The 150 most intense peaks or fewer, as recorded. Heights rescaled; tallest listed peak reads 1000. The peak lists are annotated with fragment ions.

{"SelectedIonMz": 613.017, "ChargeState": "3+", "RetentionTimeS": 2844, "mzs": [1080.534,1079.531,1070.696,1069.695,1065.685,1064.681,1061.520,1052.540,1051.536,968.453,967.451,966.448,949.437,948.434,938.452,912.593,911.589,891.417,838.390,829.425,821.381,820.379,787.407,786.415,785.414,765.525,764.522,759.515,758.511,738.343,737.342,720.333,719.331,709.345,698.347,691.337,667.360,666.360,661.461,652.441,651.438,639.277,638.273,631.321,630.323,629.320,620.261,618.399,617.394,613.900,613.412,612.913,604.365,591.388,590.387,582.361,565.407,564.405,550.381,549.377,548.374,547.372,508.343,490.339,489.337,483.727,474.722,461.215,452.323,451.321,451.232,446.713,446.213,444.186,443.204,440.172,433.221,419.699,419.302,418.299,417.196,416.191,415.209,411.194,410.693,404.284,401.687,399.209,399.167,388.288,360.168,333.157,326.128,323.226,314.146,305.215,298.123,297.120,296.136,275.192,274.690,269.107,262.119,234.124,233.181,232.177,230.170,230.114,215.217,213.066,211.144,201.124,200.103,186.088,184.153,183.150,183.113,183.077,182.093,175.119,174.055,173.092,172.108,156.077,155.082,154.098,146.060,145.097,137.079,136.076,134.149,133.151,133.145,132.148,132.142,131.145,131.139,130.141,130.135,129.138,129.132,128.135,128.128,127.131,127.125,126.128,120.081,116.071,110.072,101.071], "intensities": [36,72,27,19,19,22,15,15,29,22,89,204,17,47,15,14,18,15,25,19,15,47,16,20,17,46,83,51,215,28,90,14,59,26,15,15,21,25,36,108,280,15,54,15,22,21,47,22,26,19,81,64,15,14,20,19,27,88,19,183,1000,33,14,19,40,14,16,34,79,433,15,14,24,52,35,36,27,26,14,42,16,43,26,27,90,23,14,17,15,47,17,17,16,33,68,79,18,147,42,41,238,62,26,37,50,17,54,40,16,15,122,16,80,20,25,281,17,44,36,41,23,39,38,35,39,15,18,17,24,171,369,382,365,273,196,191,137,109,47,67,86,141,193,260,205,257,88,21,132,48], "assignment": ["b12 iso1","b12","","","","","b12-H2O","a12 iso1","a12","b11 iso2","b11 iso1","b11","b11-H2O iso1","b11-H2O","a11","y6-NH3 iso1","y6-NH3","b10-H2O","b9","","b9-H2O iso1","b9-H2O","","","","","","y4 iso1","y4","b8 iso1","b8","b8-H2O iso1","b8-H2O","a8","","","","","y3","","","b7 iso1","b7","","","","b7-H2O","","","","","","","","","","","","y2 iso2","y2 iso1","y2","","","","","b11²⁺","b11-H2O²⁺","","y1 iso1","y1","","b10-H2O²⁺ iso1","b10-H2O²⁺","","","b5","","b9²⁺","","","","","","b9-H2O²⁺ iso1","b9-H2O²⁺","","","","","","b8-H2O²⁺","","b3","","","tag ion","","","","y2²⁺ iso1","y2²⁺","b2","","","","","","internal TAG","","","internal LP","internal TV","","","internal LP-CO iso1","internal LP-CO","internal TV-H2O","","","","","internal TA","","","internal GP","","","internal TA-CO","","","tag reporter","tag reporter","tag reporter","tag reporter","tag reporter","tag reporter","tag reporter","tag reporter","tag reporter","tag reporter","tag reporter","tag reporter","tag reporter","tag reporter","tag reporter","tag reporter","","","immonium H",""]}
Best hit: MHGGGPTVTAGLPLPK(tmtpro)
Match confidence: 99%
Next best: nothing close
PTMs: a TMTpro tag on K16; Molecular formula: C76[13C]7H138N20[15N]2O22S; Explained intensity: 72%; Backbone bonds with an ion: 11 of 15; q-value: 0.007; Species: Homo sapiens; Order taken from the database: M1-H2, P6-T7, A10-G11

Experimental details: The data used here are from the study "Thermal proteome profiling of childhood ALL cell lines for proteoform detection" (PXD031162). This one is from Homo sapiens. Conditions of this sample: material: cells; health: childhood B cell precursor acute lymphoblastic leukemia; extract: soluble protein after heat treatment; fraction: 55. Cleaved with trypsin. For these measurements the instrument was Q Exactive HF and fragmentation was done by HCD.